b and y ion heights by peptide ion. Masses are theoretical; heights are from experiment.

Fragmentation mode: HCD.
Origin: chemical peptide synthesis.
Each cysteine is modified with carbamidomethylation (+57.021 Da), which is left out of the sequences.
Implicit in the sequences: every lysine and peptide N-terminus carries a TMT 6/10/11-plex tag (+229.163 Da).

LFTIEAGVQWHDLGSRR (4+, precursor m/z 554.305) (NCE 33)
(175.1190, 3799) (y1),(294.6824, 1000) (y5^2),(343.2543, 3899) (b1),(352.1959, 200) (y6^2),(420.7254, 1100) (y7^2),(490.3227, 5298) (b2),(513.7650, 2300) (y8^2),(577.7943, 1500) (y9^2),(588.3576, 2400) (y5),(591.3704, 10000) (b3),
(627.3286, 1100) (y10^2),(655.8392, 4500) (y11^2),(691.3578, 6299) (y12^2),(703.3846, 400) (y6),(704.4544, 3799) (b4),(755.8791, 5298) (y13^2),(812.4211, 600) (y14^2),(833.4970, 2400) (b5),(840.4435, 400) (y7),(904.5341, 400) (b6),
(961.5556, 1000) (b7)

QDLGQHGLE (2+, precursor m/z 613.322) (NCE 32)
(148.0604, 500) (y1),(318.1660, 200) (y3),(358.2288, 300) (b1),(454.7430, 3899) (b6^2),(455.2249, 2400) (y4),(473.2557, 1899) (b2),(483.2538, 10000) (b7^2),(539.7958, 2700) (b8^2),(586.3398, 1000) (b3),(640.3049, 200) (y6),
(643.3613, 1700) (b4),(753.3890, 600) (y7),(771.4199, 9502) (b5),(868.4159, 200) (y8),(908.4788, 800) (b6),(965.5002, 200) (b7)

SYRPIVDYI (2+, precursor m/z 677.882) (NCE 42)
(132.1019, 400) (y1),(295.1652, 1000) (y2),(317.2022, 1400) (b1),(367.2133, 400) (b4^2),(423.7554, 1000) (b5^2),(473.2896, 700) (b6^2),(480.2656, 1801) (b2),(530.8030, 10000) (b7^2),(612.3347, 300) (b8^2),(636.3667, 400) (b3),
(719.3974, 200) (y6),(846.5035, 300) (b5),(875.4985, 300) (y7),(1038.5619, 300) (y8),(1060.5989, 1000) (b7)

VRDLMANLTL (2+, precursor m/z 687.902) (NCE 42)
(132.1019, 1000) (y1),(233.1496, 2300) (y2),(329.2386, 600) (b1),(422.7492, 1700) (b5^2),(458.2678, 2700) (b6^2),(485.3397, 500) (b2),(515.2892, 10000) (b7^2),(571.8313, 700) (b8^2),(600.3667, 1400) (b3),(622.3552, 100) (b9^2),
(713.4507, 500) (b4),(844.4912, 1100) (b5),(915.5283, 1300) (b6),(1029.5713, 4600) (b7),(1142.6553, 100) (b8)

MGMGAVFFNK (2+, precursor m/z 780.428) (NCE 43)
(361.2107, 5601) (b1),(376.2757, 8701) (y1),(418.2321, 7202) (b2),(490.3187, 4500) (y2),(549.2726, 3201) (b3),(606.2941, 6001) (b4),(637.3871, 3201) (y3),(677.3312, 10000) (b5),(776.3997, 4700) (b6),(784.4555, 2600) (y4),
(883.5239, 700) (y5),(923.4680, 2000) (b7),(1011.5825, 500) (y7),(1070.5365, 400) (b8),(1142.6229, 300) (y8),(1184.5793, 400) (b9),(1199.6444, 400) (y9)

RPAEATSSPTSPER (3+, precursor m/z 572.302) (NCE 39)
(175.1190, 7700) (y1),(193.6393, 700) (b1^2),(277.6842, 400) (b3^2),(342.2055, 4600) (b4^2),(343.6770, 4299) (y6^2),(377.7241, 1500) (b5^2),(386.2713, 1000) (b1),(387.1931, 500) (y7^2),(401.2143, 2300) (y3),(428.2479, 2300) (b6^2),
(471.7639, 3501) (b7^2),(488.2463, 2900) (y4),(515.2800, 6099) (b8^2),(563.8063, 500) (b9^2),(589.2940, 4399) (y5),(614.3302, 3301) (b10^2),(657.8462, 2800) (b11^2),(683.4038, 1000) (b4),(686.3468, 10000) (y6),(770.8939, 2000) (b13^2),
(773.3788, 3000) (y7),(855.4886, 500) (b6),(860.4108, 3899) (y8),(942.5206, 500) (b7),(961.4585, 1300) (y9),(1029.5526, 1000) (b8),(1032.4956, 1000) (y10),(1329.6281, 300) (y13)

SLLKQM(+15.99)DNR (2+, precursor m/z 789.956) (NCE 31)
(175.1190, 800) (y1),(289.1619, 10000) (y2),(317.2022, 300) (b1),(404.1888, 200) (y3),(430.2863, 400) (b2),(518.7740, 100) (y6^2),(543.3704, 600) (b3),(551.2242, 100) (y4),(575.3160, 200) (y7^2),(631.8580, 200) (y8^2),
(645.8782, 300) (b7^2),(679.2828, 300) (y5),(702.8997, 200) (b8^2),(900.6282, 500) (b4),(1028.6869, 200) (b5),(1036.5406, 400) (y6),(1149.6248, 300) (y7),(1290.7491, 3999) (b7),(1404.7921, 400) (b8)

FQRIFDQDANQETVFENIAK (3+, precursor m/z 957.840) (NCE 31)
(376.2757, 7900) (y1),(447.3128, 9702) (y2),(518.7925, 7500) (b6^2),(560.3969, 2600) (y3),(582.8218, 1700) (b7^2),(640.3353, 8599) (b8^2),(674.4398, 5698) (y4),(732.8753, 1899) (b10^2),(796.9046, 3701) (b11^2),(803.4824, 5498) (y5),
(861.4258, 8799) (b12^2),(911.9497, 7100) (b13^2),(950.5508, 10000) (y6),(961.4839, 7402) (b14^2),(1035.0181, 4199) (b15^2),(1036.5778, 1700) (b6),(1049.6193, 3799) (y7),(1099.5394, 3701) (b16^2),(1150.6670, 4199) (y8),(1156.5609, 4399) (b17^2),
(1213.1029, 1600) (b18^2),(1248.6215, 2300) (b19^2),(1279.7096, 2400) (y9),(1350.7003, 1400) (b9)

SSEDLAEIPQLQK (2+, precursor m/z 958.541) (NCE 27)
(317.2022, 600) (b1),(376.2757, 1801) (y1),(404.2343, 300) (b2),(504.3343, 1300) (y2),(533.2769, 700) (b3),(617.4184, 900) (y3),(648.3038, 4199) (b4),(745.4769, 200) (y4),(761.3879, 1400) (b5),(832.4250, 1600) (b6),
(842.5297, 10000) (y5),(955.6138, 1899) (y6),(961.4676, 3799) (b7),(1074.5516, 6001) (b8),(1084.6564, 700) (y7),(1155.6935, 700) (y8),(1268.7776, 1200) (y9),(1299.6630, 200) (b10),(1383.8044, 200) (y10),(1412.7471, 200) (b11),
(1540.8057, 200) (b12)

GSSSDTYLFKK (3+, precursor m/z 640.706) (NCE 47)
(287.1917, 2600) (b1),(367.2704, 300) (y2^2),(374.2237, 2400) (b2),(376.2757, 7500) (y1),(440.8047, 800) (y3^2),(461.2557, 1801) (b3),(497.3467, 300) (y4^2),(548.2878, 1300) (b4),(578.8784, 500) (y5^2),(629.4022, 700) (y6^2),
(663.3147, 10000) (b5),(733.5336, 900) (y2),(764.3624, 4500) (b6),(880.6021, 1200) (y3),(927.4257, 2900) (b7),(993.6861, 500) (y4),(1040.5098, 1600) (b8),(1156.7494, 300) (y5),(1187.5781, 500) (b9)

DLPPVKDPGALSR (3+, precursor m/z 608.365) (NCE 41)
(175.1190, 1400) (y1),(262.1510, 200) (y2),(345.1971, 4199) (b1),(375.2350, 100) (y3),(446.2722, 100) (y4),(458.2812, 2400) (b2),(503.2936, 100) (y5),(554.8602, 400) (b6^2),(555.3340, 600) (b3),(600.3464, 10000) (y6),
(612.3737, 3101) (b7^2),(634.8798, 300) (y10^2),(683.4062, 800) (y11^2),(689.4108, 500) (b9^2),(715.3734, 100) (y7),(724.9293, 300) (b10^2),(739.9482, 200) (y12^2),(751.4551, 200) (b5),(1268.7524, 200) (y10)

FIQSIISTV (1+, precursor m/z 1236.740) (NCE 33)
(377.2386, 5298) (b1),(490.3227, 4800) (b2),(618.3813, 6001) (b3),(705.4133, 10000) (b4),(818.4974, 7998) (b5),(931.5814, 5000) (b6),(1018.6135, 2000) (b7),(1119.6611, 300) (b8)

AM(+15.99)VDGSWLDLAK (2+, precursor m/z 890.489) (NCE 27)
(301.2073, 2856) (b1),(376.2757, 4285) (y1),(447.3128, 2856) (y2),(560.3969, 10000) (y3),(662.3381, 5713) (b4),(675.4238, 1428) (y4),(1118.6407, 4285) (y8),(1220.5819, 2856) (b9)